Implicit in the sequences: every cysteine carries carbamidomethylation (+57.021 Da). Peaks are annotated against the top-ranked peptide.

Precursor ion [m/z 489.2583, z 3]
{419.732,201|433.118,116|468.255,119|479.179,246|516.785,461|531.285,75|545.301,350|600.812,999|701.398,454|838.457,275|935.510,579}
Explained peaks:
ion	m/z
y7^2	419.732
y8^2	468.255
y9^2	516.785
y10^2	545.301
y11-NH3^2	600.812
y6	701.398
y7	838.457
y8	935.510
Interpretation: TFQGPPHGIQVER - firm, 99%
PTMs: none; Elemental formula: C65H100N20O19; Monoisotopic mass: 1464.7474 Da; Cleavages seen: 5 of 12; Measured neutral mass: 1464.753 Da

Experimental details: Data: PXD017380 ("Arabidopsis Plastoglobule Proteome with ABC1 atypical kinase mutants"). Material from Arabidopsis thaliana was analysed. Sample conditions: strain: Col-0; time: 2.5 weeks growth; medium: soil, 16 hour photoperiod. The peptides result from digestion with trypsin. The mass spectrometer was Q Exactive.